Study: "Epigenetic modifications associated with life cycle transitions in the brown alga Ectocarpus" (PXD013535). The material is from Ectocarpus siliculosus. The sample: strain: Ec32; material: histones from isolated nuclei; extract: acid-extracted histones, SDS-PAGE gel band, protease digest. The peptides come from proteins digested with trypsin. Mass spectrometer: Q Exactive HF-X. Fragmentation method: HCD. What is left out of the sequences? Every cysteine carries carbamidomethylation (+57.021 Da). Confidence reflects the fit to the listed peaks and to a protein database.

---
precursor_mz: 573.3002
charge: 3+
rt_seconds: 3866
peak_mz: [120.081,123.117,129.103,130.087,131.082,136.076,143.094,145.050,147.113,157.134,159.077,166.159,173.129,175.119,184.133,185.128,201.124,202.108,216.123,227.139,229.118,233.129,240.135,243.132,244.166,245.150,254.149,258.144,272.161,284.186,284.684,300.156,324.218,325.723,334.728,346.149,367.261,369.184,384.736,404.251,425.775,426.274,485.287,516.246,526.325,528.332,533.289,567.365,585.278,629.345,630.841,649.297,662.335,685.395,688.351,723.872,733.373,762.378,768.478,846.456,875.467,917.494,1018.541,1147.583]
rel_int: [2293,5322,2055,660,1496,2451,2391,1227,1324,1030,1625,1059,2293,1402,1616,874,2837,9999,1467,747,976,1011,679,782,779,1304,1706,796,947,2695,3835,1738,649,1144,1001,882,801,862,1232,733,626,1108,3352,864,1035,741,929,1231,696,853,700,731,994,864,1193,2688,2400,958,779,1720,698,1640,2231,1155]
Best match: ASIADLETALAEEKEK 99%
Precursor mass error: +0.4 ppm; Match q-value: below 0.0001; Organism: Ectocarpus siliculosus; Residues whose order the peaks leave open: A1-S2, K14-E15
Fragment assignments:
mz,ion
147.113,y1
404.251,y3
533.289,y4
662.335,y5
733.373,y6
846.456,y7
917.494,y8
1018.541,y9
1147.583,y10
630.841,y11++
688.351,y12++
723.872,y13++
159.077,b2
272.161,b3
129.103,y1-H2O
130.087,y1-NH3
258.144,y2-H2O
254.149,b3-H2O
131.082,a2
244.166,a3
300.156,internal IAD